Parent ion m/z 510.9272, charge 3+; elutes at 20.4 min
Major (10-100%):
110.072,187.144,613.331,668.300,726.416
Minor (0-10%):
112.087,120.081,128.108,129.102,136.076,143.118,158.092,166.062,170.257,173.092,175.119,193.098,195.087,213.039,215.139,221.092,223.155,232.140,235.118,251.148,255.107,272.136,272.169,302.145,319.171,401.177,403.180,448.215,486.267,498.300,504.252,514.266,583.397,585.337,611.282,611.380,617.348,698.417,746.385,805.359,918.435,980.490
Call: DREIVLHGYESGR [near certain]
Mods: none
Precursor error: +0.7 ppm
Bond coverage: 11 of 12
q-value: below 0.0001
Neutral mass: 1529.760 Da
Annotation: Imm-H = 110.072; Imm-R-NH3 = 112.087; Imm-Y = 136.076; y_1-NH3 = 158.092; y_1 = 175.119; int. GY-CO = 193.098; int. HG = 195.087; int. GY = 221.092; int. LH-CO = 223.155; y_2 = 232.140; int. LH = 251.148; b_2-NH3 = 255.107; b_2 = 272.136; y_3-NH3 = 302.145; y_3 = 319.171; b_3 = 401.177; y_7²⁺ = 403.180; y_4 = 448.215; a_4 = 486.267; b_4 = 514.266; a_5 = 585.337; y_5 = 611.282; b_5 = 613.331; y_6 = 668.300; a_6 = 698.417; b_6 = 726.416; y_7 = 805.359; y_8 = 918.435

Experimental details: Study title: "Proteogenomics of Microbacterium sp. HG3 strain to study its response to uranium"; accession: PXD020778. The sample was obtained from Microbacterium sp. Experimental condition: strain: HG3. Protease for the digest: trypsin. The mass spectrometer was Q Exactive HF.